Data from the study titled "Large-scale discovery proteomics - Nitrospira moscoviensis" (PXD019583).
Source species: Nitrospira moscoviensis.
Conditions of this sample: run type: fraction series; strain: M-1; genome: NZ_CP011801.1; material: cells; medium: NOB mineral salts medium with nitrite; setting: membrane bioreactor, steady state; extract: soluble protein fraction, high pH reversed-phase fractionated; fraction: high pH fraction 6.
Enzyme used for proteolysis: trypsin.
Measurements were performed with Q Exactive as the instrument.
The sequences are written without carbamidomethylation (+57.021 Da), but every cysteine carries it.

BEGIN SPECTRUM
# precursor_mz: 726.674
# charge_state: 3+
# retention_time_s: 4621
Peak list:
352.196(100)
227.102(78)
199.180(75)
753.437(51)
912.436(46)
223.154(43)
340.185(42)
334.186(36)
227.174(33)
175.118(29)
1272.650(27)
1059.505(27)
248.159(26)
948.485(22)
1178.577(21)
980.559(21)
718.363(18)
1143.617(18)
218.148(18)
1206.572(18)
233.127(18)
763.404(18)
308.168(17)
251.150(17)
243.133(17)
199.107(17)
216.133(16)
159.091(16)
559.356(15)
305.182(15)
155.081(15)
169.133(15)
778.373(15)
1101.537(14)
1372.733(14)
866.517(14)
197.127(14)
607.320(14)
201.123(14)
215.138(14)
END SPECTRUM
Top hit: ILEAIQM(ox)AWHEEYQDSKA (60%)
Precursor neutral mass: 2177.000 Da
Peak identities: 218.148 -> y2, 305.182 -> y3, 227.174 -> b2, 201.123 -> y2-NH3, 199.180 -> a2, 159.091 -> imm. W
Probably mixed in: LTHIPEIVEYNIGHSIIAR (3+), giving 175.118 -> y1, 215.138 -> b2, 352.196 -> b3, 559.356 -> y5, 753.437 -> y7, 866.517 -> y8, 980.559 -> y9